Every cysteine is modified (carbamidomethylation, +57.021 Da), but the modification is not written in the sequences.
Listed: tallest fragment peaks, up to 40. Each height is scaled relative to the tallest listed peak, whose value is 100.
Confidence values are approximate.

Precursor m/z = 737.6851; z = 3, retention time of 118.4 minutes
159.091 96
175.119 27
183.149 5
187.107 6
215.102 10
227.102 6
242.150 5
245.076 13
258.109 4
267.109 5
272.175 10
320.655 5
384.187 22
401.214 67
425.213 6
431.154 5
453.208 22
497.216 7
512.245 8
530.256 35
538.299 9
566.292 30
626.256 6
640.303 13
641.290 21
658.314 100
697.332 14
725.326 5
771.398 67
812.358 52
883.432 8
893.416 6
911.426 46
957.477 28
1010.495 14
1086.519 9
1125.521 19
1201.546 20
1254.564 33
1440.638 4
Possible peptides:
1) SVEHLMDVVDEWIQEPER 0.99
PTMs: none | Explained intensity: 97% | Cleavages seen: 14 of 17 | Stretches of unproven order: S1-V2, E3-H4, P16-E17
Fragment annotation: {"imm. W": 159.091, "y1": 175.119, "b2": 187.107, "internal-DV": 215.102, "internal-EP": 227.102, "internal-IQ": 242.150, "internal-DE": 245.076, "internal-QE": 258.109, "internal-EH": 267.109, "y5-H2O++": 320.655, "y3-NH3": 384.187, "y3": 401.214, "a4": 425.213, "internal-DEW": 431.154, "b4": 453.208, "internal-HLMD": 497.216, "y4-H2O": 512.245, "y4": 530.256, "a5": 538.299, "b5": 566.292, "y5-H2O": 640.303, "y5-NH3": 641.290, "y5": 658.314, "b6": 697.332, "y6": 771.398, "b7": 812.358, "a8": 883.432, "b8-H2O": 893.416, "b8": 911.426, "y7": 957.477, "b9": 1010.495, "y8": 1086.519, "b10": 1125.521, "y9": 1201.546, "b11": 1254.564, "b12": 1440.638}

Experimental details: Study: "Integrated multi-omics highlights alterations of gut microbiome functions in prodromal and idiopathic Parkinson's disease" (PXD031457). The sample: organism: human gut metagenome; material: feces. The proteins underwent trypsin digestion. Source instrument: Q Exactive HF.